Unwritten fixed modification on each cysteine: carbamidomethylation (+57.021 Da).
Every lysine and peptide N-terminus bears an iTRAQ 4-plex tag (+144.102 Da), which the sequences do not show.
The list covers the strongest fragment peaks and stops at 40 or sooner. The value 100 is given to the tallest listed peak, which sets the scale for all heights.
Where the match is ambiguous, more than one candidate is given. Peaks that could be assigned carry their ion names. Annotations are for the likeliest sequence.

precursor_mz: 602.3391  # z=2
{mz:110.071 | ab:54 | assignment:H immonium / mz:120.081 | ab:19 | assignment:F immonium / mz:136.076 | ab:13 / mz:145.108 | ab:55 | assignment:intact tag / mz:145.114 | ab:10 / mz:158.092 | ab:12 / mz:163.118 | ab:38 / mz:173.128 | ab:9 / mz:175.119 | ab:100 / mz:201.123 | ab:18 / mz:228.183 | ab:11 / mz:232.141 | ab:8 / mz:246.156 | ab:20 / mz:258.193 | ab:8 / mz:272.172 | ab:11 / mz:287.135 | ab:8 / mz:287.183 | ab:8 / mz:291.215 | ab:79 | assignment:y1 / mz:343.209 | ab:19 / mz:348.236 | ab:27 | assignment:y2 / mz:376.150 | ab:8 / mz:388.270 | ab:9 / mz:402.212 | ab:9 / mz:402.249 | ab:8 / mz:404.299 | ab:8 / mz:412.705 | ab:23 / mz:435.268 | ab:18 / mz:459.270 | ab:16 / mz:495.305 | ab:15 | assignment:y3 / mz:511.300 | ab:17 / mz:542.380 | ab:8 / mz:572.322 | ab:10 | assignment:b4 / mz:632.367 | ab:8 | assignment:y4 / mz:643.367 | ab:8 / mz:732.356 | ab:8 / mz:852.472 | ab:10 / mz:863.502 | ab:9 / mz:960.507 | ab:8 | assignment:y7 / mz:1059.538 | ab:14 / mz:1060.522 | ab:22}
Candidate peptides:
* VAQEHFGK - 99%
Elemental formula: C49[13C]6H86N14[15N]2O14 | Theoretical neutral mass: 1202.6651 Da | Intensity explained: 36% | Order taken from the database: A2-E4

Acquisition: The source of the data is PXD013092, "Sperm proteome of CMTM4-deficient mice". Organism: Mus musculus. Experimental condition: material: sperm; itraq mix: Cmtm4 knockout and wild type. The proteins were cleaved with trypsin. Acquisition was done on Q Exactive.